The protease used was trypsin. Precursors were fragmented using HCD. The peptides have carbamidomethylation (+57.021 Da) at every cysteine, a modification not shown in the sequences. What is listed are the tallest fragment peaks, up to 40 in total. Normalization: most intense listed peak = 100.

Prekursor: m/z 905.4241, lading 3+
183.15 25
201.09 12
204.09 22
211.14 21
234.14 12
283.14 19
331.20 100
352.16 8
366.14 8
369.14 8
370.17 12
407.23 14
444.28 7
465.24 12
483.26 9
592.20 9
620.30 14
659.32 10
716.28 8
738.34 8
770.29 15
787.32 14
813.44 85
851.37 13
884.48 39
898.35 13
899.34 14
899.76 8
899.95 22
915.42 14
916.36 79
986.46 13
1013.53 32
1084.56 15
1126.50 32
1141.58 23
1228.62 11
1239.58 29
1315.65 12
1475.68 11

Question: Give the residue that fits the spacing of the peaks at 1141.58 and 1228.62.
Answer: Difference 87.04, in line with serine (S) (residue mass 87.03).

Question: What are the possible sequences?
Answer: QGAESDQAEPIICSSGAEAPANSLPSK, 99%

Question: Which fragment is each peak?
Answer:
- y3, 331.20
- y8, 813.44
- b9, 916.36
- y9, 884.48
- y10, 1013.53
- b11, 1126.50
- b12, 1239.58
- int. PI-CO, 183.15
- y12, 1141.58
- y18^2, 899.95
- int. PI, 211.14
- int. PAN, 283.14
- b8-NH3, 770.29
- y11, 1084.56
- y8^2, 407.23
- b9-NH3, 899.34
- b8, 787.32
- b9-H2O, 898.35
- int. AE, 201.09
- y14, 1315.65
- int. PANS, 370.17
- y2, 234.14
- y13, 1228.62
- y15, 1475.68
- int. PANSL, 483.26
- y15^2, 738.34
- b4-NH3, 369.14
- b7, 716.28
- y4, 444.28

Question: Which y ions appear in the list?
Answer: y2, y3, y4, y8, y9, y10, y11, y12, y13, y14, y15 and y18.

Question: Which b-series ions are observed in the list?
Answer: b7, b8, b9, b11 and b12.

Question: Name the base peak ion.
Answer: m/z: 331.20 | Ion: y3 | Description: the last 3 residues (PSK), charge 1+

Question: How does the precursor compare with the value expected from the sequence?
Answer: Calculated m/z 905.4240 implies an error of +0.1 ppm.